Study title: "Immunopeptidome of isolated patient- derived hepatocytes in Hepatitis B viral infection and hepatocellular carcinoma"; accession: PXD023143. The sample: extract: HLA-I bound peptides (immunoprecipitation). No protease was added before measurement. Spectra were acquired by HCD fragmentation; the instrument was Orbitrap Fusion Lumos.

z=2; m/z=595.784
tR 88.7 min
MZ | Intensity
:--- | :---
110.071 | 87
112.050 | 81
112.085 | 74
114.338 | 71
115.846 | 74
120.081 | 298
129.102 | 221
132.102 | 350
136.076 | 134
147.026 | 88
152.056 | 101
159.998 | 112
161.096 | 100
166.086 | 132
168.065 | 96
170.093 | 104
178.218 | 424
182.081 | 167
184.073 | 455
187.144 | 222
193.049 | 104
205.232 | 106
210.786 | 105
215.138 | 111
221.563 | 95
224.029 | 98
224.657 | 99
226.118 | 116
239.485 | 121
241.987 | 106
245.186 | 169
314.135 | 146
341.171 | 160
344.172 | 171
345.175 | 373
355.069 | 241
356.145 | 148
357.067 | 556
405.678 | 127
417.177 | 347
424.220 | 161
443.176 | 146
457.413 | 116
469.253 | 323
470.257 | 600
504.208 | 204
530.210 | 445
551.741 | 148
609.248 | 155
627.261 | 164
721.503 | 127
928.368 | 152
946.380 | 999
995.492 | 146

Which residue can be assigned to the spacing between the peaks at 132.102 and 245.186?
The residue matching the gap of 113.084 is leucine or isoleucine (L/I), residue mass 113.084.

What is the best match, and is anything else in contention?
SPEESPFGDLL - 0.99

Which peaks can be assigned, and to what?
y1 132.102, y2 245.186, b3 314.135, b4 443.176, b5 530.210, b6 627.261, b9 946.380, b6-H2O 609.248, b9-H2O 928.368, int(PEE) 356.145, int(PFGD) 417.177, Imm-F 120.081

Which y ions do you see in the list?
y1 and y2.

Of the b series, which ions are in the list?
b3, b4, b5, b6 and b9.